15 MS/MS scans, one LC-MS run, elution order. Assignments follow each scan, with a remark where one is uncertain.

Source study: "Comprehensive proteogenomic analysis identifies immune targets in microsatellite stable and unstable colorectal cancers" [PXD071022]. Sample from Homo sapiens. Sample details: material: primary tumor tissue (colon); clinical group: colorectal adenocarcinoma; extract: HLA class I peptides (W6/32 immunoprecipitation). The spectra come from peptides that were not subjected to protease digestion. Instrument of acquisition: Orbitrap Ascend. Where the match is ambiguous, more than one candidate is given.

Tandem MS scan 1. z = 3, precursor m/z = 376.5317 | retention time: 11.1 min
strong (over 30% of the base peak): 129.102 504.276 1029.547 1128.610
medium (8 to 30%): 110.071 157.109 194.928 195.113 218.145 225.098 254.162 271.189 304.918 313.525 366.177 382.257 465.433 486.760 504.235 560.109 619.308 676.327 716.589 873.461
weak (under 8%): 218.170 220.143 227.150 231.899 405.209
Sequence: unassigned

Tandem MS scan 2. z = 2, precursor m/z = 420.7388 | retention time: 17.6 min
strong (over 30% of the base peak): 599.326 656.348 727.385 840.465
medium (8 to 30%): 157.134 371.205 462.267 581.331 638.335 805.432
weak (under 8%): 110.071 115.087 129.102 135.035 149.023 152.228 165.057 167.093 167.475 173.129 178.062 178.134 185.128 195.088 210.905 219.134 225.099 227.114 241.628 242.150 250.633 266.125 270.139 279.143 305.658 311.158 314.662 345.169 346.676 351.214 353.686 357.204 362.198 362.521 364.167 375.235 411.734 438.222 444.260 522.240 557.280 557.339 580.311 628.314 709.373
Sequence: LAGHSRTV 98%
Chemical formula: C35H61N13O11
Precursor error: +2.0 ppm
Intensity explained: 80%
Taxon: Homo sapiens
Stretches of unproven order: none
Matched peaks: {"y6+": 656.348, "y7+": 727.385, "y5+": 599.326, "p+": 840.465, "y4+": 462.267, "y6-H2O+": 638.335, "a2+": 157.134, "internal GH": 195.088, "y7-H2O+": 709.373, "H immonium": 110.071, "b2+": 185.128, "p-H2O++": 411.734, "internal GH-CO": 167.093, "y3+": 375.235, "b7-NH3++": 353.686, "internal AGH": 266.125, "internal GHSR": 438.222, "y4-H2O+": 444.260, "y2+": 219.134, "b7++": 362.198, "b3+": 242.150, "internal HS": 225.099}

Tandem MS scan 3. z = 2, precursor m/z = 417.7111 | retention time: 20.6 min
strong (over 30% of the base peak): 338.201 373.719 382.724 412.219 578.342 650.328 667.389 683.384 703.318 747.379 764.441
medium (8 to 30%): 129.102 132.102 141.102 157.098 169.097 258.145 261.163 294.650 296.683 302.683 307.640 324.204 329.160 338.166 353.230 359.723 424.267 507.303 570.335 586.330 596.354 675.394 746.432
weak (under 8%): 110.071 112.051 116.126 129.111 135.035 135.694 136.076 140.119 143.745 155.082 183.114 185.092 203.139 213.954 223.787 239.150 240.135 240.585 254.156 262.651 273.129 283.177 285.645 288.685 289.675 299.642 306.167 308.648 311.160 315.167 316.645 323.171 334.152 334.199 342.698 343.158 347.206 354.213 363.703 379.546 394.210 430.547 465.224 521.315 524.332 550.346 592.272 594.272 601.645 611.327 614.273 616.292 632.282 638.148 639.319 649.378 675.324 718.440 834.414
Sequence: unknown

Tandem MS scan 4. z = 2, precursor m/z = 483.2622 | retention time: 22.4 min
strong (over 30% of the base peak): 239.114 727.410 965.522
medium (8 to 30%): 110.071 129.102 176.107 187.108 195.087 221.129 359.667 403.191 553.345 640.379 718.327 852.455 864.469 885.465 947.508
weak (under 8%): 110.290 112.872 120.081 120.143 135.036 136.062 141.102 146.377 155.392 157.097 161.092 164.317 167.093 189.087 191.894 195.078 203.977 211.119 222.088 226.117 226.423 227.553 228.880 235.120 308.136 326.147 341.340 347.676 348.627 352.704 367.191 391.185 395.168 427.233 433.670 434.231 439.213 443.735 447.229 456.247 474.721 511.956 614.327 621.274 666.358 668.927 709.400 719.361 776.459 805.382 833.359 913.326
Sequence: THSSPPARL 95%
Chemical formula: C41H68N14O13
Precursor error: +0.8 ppm
Intensity explained: 46%
Stretches of unproven order: P5-L9
Matched peaks: {"y7+": 727.410, "p+": 965.522, "b2+": 239.114, "y6+": 640.379, "y8+": 864.469, "y5+": 553.345, "H immonium": 110.071, "b3+": 326.147, "a2+": 211.119, "b4-H2O+": 395.168, "y7-H2O+": 709.400, "b3-H2O+": 308.136}

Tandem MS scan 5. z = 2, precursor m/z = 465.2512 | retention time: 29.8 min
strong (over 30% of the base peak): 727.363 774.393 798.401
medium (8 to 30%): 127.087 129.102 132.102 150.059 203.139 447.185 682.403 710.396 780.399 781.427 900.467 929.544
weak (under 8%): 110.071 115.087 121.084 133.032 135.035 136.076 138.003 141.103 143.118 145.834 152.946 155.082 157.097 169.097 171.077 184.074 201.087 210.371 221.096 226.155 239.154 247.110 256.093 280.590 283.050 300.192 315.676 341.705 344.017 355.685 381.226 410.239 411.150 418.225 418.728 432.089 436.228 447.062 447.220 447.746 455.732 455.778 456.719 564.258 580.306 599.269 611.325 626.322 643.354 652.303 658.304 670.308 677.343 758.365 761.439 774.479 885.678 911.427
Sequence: KPPSSTEAL 65%
Matched peaks: {"b8+": 798.401, "b7+": 727.363, "y1+": 132.102, "y2+": 203.139, "internal PPSSTE": 599.269, "b2+": 226.155, "b6-H2O+": 580.306, "b4+": 410.239}

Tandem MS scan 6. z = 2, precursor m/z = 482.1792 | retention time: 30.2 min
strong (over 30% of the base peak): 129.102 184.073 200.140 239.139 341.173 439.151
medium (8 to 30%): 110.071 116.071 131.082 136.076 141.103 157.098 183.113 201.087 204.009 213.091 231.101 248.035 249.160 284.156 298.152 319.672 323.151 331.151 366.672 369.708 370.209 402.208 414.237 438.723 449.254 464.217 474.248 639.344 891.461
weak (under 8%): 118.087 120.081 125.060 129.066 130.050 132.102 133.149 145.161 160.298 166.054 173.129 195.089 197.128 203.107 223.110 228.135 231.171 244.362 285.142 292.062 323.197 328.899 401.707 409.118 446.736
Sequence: unassigned

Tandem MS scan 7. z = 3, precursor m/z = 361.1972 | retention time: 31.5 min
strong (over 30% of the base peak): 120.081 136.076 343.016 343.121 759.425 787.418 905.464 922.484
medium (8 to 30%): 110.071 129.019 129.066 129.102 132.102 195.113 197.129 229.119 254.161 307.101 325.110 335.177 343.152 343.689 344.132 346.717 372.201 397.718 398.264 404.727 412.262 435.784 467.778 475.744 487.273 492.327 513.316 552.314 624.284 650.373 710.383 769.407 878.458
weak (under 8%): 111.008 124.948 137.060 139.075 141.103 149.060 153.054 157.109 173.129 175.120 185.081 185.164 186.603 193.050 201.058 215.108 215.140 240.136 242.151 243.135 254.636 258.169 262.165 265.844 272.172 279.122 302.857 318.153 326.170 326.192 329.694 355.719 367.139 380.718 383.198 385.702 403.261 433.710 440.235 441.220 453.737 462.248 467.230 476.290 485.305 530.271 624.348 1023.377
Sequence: RSQSARTYL 85%
Chemical formula: C45H76N16O15
Precursor error: +2.0 ppm
Intensity explained: 21%
Taxon: Homo sapiens
Stretches of unproven order: R1-Q3, S4-A5
Matched peaks: {"Y immonium": 136.076, "b7+": 787.418, "a7+": 759.425, "y1+": 132.102, "b8++": 475.744, "b3+": 372.201, "b7-H2O+": 769.407, "y6+": 710.383, "y4+": 552.314, "b6++": 343.689, "b6-NH3++": 335.177, "b5+": 530.271, "b4-H2O+": 441.220, "b8-NH3++": 467.230, "b3++": 186.603, "b7-NH3++": 385.702}

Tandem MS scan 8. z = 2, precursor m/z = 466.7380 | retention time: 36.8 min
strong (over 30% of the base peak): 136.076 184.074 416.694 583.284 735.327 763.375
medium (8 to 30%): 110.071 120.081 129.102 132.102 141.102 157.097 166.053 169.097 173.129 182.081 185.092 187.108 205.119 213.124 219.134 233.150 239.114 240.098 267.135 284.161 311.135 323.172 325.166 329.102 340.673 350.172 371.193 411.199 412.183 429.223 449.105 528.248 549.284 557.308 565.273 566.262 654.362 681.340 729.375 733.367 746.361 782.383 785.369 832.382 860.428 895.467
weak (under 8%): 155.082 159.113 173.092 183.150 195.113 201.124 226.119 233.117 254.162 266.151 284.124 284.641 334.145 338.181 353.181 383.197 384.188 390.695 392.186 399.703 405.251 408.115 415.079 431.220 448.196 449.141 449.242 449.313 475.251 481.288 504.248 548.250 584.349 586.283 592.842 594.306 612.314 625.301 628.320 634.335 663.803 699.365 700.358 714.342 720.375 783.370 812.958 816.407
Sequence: SPVSSQQSL 90%
Chemical formula: C38H65N11O16
Precursor error: +0.4 ppm
Intensity explained: 11%
Taxon: Homo sapiens
Stretches of unproven order: S1-P2
Matched peaks: {"y1+": 132.102, "y2+": 219.134, "b3+": 284.161, "b2+": 185.092, "a2+": 157.097, "b4+": 371.193, "b6+": 586.283, "b3-H2O+": 266.151, "b7+": 714.342, "b4-H2O+": 353.181, "b8-H2O+": 783.370, "y2-H2O+": 201.124, "y4+": 475.251}

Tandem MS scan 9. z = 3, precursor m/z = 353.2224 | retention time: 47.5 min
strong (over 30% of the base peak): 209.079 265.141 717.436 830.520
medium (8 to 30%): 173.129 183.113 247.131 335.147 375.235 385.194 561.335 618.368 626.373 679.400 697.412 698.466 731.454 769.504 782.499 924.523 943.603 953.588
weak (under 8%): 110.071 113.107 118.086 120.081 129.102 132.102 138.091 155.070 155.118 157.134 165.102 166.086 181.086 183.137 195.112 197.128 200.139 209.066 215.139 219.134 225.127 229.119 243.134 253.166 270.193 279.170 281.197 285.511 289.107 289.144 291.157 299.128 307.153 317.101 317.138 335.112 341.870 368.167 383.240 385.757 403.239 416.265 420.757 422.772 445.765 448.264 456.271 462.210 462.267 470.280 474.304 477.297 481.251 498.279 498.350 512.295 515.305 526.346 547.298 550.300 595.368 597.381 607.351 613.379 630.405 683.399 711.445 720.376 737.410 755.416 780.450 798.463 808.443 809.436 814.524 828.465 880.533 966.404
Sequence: NLIRSVRTV 95%
Chemical formula: C45H84N16O13
Precursor error: +4.7 ppm
Intensity explained: 27%
Taxon: Homo sapiens
Stretches of unproven order: none
Matched peaks: {"y7+": 830.520, "y6+": 717.436, "y8+": 943.603, "y5+": 561.335, "y3+": 375.235, "a2+": 200.139, "y1+": 118.086, "y4+": 474.304, "y2+": 219.134}

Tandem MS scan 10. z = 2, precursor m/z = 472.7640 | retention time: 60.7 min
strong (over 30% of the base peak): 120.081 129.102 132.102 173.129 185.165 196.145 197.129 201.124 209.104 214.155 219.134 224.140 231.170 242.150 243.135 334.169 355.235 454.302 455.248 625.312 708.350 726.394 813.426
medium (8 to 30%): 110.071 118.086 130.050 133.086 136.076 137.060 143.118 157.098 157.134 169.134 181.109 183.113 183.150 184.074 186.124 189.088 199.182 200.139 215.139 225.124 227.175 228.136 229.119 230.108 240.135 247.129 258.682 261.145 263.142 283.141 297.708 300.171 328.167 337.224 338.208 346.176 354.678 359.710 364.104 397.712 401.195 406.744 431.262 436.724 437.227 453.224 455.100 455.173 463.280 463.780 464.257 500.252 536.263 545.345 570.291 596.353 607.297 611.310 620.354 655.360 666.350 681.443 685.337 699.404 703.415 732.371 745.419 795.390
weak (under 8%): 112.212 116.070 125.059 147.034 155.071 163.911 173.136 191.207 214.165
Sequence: unknown

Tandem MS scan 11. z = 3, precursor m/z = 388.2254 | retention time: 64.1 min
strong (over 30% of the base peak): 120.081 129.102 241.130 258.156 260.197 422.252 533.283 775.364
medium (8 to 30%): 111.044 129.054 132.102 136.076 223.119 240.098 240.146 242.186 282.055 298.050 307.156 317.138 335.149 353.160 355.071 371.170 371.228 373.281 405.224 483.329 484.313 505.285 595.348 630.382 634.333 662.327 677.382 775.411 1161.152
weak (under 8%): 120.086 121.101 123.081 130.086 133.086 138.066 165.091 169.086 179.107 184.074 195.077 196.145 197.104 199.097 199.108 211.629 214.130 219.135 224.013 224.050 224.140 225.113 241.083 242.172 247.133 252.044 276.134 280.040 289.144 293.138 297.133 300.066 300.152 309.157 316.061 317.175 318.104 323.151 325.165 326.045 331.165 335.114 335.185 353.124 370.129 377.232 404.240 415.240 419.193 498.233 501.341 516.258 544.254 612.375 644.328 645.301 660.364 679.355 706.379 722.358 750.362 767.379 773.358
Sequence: TRFQEQLKL 99%
Chemical formula: C52H87N15O15
Precursor error: +3.2 ppm
Intensity explained: 37%
Taxon: Homo sapiens
Stretches of unproven order: T1-R2
Matched peaks: {"F immonium": 120.081, "b2-NH3+": 241.130, "b2+": 258.156, "y2+": 260.197, "b4+": 533.283, "y4-NH3+": 484.313, "b3+": 405.224, "y2-H2O+": 242.186, "b5+": 662.327, "y3+": 373.281, "a4+": 505.285, "b2-H2O+": 240.146, "y1+": 132.102, "y4-H2O+": 483.329, "y5+": 630.382, "a5+": 634.333, "y4+": 501.341, "y5-H2O+": 612.375, "a3+": 377.232, "b6-NH3+": 773.358, "b5-NH3+": 645.301, "b5-NH3++": 323.151, "b4-NH3+": 516.258}

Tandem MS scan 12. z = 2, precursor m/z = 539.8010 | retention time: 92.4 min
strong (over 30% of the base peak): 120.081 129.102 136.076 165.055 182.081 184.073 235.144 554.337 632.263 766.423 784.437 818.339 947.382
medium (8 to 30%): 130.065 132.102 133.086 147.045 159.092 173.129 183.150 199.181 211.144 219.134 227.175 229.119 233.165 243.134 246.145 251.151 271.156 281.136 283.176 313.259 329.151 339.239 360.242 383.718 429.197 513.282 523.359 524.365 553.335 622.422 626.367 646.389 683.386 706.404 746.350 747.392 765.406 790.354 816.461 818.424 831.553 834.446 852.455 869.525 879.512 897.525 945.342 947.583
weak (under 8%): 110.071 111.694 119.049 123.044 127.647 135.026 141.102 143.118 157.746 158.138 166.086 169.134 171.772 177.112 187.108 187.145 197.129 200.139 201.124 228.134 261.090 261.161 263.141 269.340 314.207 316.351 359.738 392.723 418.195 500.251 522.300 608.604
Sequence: YVLHIGTIY 90%
Chemical formula: C53H79N11O13
Precursor error: +1.5 ppm
Intensity explained: 27%
Taxon: Homo sapiens
Stretches of unproven order: Y1-V2, L3-H4
Matched peaks: {"Y immonium": 136.076, "y1+": 182.081, "b7+": 784.437, "b7-H2O+": 766.423, "a2+": 235.144, "b8-H2O+": 879.512, "y7+": 816.461, "b5+": 626.367, "b8+": 897.525, "b6+": 683.386, "b4+": 513.282, "a8+": 869.525, "b7-H2O++": 383.718, "b7++": 392.723, "H immonium": 110.071, "b2+": 263.141}

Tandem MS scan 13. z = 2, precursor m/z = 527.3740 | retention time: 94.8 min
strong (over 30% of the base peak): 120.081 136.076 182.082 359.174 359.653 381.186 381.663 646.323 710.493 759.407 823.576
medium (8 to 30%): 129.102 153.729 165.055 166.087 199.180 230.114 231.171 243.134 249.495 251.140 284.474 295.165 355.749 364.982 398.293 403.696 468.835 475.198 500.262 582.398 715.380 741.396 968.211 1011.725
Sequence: KLKNLILLV 55%; else KNLILKILV 15%
Another sequence also explains some of the peaks.
Matched peaks (first sequence): {"b7+": 823.576, "b6+": 710.493, "b8++": 468.835, "b6++": 355.749, "y2+": 231.171}

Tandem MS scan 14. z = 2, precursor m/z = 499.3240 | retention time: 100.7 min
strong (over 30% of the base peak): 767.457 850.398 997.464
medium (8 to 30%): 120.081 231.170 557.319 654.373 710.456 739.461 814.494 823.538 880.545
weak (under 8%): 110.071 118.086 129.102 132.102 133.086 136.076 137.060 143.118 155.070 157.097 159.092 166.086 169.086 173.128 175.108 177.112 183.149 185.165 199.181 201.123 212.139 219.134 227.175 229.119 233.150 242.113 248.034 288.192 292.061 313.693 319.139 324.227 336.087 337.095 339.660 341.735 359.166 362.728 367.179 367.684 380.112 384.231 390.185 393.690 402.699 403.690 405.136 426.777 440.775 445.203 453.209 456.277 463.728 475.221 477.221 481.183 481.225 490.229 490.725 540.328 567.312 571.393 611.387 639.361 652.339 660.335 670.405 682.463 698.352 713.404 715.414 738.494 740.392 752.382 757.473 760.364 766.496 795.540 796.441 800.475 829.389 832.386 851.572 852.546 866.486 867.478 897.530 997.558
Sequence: LLRDLVLGV 50%
Matched peaks: {"b6+": 710.456, "b7+": 823.538, "y2-H2O+": 157.097, "y2+": 175.108, "a7+": 795.540, "y1+": 118.086, "b5+": 611.387, "a6+": 682.463, "b2+": 227.175, "y3+": 288.192, "a2+": 199.181}
Another precursor seems to contribute: SPGWVRLAL, charge 2, m/z 499.79; its peaks: y1+ 132.102, b3+ 242.113, y5+ 571.393, y6+ 757.473, b7+ 796.441, y7+ 814.494, b8+ 867.478

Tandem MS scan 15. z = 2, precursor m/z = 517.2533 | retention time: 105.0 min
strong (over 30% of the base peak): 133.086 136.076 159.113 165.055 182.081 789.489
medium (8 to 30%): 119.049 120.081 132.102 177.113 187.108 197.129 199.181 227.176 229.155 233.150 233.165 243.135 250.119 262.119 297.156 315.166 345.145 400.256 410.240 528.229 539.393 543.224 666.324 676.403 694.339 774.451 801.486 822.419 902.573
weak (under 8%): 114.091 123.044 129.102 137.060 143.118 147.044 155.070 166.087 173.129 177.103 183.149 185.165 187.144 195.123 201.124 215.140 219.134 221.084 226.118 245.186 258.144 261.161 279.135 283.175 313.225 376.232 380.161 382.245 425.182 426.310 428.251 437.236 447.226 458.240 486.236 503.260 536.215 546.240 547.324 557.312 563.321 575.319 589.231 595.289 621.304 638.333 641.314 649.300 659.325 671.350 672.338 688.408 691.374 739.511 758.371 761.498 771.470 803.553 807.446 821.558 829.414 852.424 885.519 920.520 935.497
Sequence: SVAGIFNYY 98%
Chemical formula: C50H68N10O14
Precursor error: +0.4 ppm
Intensity explained: 37%
Taxon: Homo sapiens
Stretches of unproven order: S1-V2
Matched peaks: {"Y immonium": 136.076, "a2+": 159.113, "y1+": 182.081, "F immonium": 120.081, "y2+": 345.145, "b4+": 315.166, "b5-H2O+": 410.240, "b2+": 187.108, "a5+": 400.256, "b4-H2O+": 297.156, "b7-NH3+": 672.338, "b6+": 575.319, "b8+": 852.424, "b5+": 428.251, "internal FNY": 425.182, "b6-H2O+": 557.312, "b7-H2O+": 671.350, "y4-NH3+": 589.231, "a6+": 547.324, "b3+": 258.144}